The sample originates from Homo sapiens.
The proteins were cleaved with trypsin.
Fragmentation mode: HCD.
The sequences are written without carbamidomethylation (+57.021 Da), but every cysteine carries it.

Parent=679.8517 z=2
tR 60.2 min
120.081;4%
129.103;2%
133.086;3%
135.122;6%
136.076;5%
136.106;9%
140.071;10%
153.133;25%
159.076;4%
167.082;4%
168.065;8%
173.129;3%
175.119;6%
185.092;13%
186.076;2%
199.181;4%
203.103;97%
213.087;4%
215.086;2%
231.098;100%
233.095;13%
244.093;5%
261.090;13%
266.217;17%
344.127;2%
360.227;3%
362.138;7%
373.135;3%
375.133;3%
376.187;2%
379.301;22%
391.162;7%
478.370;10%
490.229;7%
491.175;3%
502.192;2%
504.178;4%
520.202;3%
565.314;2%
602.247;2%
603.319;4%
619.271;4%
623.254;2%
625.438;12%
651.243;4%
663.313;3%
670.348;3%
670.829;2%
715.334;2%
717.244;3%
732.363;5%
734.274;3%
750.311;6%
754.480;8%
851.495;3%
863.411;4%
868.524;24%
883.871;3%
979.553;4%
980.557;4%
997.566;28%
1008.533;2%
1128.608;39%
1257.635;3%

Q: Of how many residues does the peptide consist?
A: The peptide has 11 residues.

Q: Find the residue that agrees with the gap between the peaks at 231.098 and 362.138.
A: The gap equals 131.040 and corresponds to methionine (M), which has a residue mass of 131.040.

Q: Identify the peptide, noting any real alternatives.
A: TEMENEFVLIK(+6) [confident, 99%]

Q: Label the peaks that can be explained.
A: 153.133 y1, 266.217 y2, 379.301 y3, 478.370 y4, 625.438 y5, 754.480 y6, 868.524 y7, 997.566 y8, 1128.608 y9, 231.098 b2, 362.138 b3, 135.122 y1-18, 136.106 y1-17, 851.495 y7-17, 979.553 y8-18, 213.087 b2-18, 344.127 b3-18, 717.244 b6-17, 203.103 a2, 233.095 int(EM-28), 244.093 int(EN), 261.090 int(EM), 360.227 int(FVL), 373.135 int(ENE), 375.133 int(MEN), 376.187 int(EFV), 391.162 int(NEF), 490.229 int(NEFV), 504.178 int(EMEN), 520.202 int(ENEF), 120.081 imm(F), 980.557 y8-18 M+1

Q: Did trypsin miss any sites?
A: No, none.

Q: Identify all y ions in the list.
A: y1, y2, y3, y4, y5, y6, y7, y8 and y9.

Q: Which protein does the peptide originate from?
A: Keratin, type II cytoskeletal 8 (KRT8, P05787), residues 187 to 197.